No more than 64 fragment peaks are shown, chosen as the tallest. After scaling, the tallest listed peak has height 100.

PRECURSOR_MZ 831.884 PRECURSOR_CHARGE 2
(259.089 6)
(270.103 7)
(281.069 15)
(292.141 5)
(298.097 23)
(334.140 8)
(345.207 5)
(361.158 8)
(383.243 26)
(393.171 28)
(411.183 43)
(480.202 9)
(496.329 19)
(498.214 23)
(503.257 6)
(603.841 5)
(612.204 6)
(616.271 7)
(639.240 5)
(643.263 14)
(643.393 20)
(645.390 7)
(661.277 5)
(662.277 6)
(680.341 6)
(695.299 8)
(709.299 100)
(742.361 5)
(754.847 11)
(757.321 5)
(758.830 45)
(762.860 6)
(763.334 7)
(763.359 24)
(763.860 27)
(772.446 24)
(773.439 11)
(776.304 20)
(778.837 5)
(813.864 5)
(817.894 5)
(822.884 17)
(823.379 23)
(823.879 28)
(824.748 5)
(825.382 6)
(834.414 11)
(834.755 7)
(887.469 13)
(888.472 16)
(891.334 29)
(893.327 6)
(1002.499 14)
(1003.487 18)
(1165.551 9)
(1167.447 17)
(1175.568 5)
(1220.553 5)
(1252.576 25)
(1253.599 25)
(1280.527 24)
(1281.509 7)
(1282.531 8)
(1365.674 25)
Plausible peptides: {"HC(cam)LSYDDEFLHVK": "99%"}
Elemental formula: C74H107N19O23S
Theoretical neutral mass: 1661.7508 Da
Cleavages seen: 12 of 12
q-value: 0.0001
Measured neutral mass: 1661.753 Da
Residues the ladder does not order: none
Ion assignments: {"b11^2+": 709.299, "b12^2+": 758.830, "b3": 411.183, "b7": 891.334, "prec-17^2+ isotope": 823.879, "b3-18": 393.171, "y12^2+ isotope": 763.860, "y3": 383.243, "y11": 1365.674, "y10": 1252.576, "y12^2+": 763.359, "b10": 1280.527, "y6": 772.446, "b2": 298.097, "prec-17^2+": 823.379, "b4": 498.214, "y5": 643.393, "b6": 776.304, "y4": 496.329, "b9": 1167.447, "prec-18^2+": 822.884, "y8": 1002.499, "b5-18": 643.263, "y7": 887.469, "y12-17^2+": 754.847, "y9": 1165.551, "b4-18": 480.202, "int(C(cam)LS)": 361.158, "a2": 270.103, "b5": 661.277}

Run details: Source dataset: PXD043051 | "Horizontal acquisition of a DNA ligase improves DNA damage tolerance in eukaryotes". Taxon: Adineta vaga. Recorded for this sample: material: whole animal soluble protein extract. Cleaved with trypsin. The data come from timsTOF Pro.